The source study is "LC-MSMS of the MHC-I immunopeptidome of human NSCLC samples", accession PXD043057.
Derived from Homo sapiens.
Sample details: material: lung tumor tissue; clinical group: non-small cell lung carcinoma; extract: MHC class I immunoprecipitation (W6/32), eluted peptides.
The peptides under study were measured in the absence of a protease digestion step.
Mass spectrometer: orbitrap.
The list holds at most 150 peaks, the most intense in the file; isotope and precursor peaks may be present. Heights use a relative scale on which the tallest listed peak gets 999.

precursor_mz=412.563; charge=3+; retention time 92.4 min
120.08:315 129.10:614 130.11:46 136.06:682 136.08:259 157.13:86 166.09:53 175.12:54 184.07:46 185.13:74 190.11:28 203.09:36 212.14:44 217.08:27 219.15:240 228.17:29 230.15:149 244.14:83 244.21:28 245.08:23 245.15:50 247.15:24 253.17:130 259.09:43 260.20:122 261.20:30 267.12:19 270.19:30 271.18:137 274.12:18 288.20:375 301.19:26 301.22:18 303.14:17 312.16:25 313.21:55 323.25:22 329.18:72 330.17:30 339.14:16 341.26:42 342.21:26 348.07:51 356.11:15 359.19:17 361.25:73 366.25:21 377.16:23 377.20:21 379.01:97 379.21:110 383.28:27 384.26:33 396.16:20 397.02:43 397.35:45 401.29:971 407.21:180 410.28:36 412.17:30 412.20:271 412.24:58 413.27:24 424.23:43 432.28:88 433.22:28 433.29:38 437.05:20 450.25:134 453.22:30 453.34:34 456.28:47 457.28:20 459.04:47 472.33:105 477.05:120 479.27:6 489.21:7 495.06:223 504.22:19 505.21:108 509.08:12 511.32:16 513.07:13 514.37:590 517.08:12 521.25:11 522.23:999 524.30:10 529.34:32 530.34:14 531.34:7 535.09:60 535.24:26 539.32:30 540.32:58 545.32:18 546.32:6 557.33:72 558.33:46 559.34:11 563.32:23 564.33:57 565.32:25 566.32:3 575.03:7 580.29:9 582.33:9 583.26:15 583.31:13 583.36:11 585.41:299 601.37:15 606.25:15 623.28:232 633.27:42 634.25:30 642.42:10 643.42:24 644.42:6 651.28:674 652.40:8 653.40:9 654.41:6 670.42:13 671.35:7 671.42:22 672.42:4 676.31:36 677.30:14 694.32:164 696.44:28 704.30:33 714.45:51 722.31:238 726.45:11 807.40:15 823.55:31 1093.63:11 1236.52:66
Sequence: RSYDEAILRL
Assignment confidence: very strong
PTMs: none
Elemental formula: C54H90N16O17
Monoisotopic mass: 1234.6670 Da
Bonds covered: 7 of 9
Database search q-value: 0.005
Organism: Homo sapiens
Residues the ladder does not order: R1-S2, R9-L10
Annotated peaks: 136.08 -> imm. Y; 157.13 -> AI-28 internal; 185.13 -> AI internal; 217.08 -> DE-28 internal; 244.14 -> b2; 245.08 -> DE internal; 270.19 -> y2-18; 271.18 -> y2-17; 288.20 -> y2; 379.21 -> a3; 383.28 -> y3-18; 384.26 -> y3-17; 401.29 -> y3; 407.21 -> b3; 504.22 -> b4-18; 505.21 -> b4-17; 514.37 -> y4; 522.23 -> b4; 585.41 -> y5; 623.28 -> a5; 633.27 -> b5-18; 634.25 -> b5-17; 651.28 -> b5; 694.32 -> a6; 696.44 -> y6-18; 704.30 -> b6-18; 714.45 -> y6; 722.31 -> b6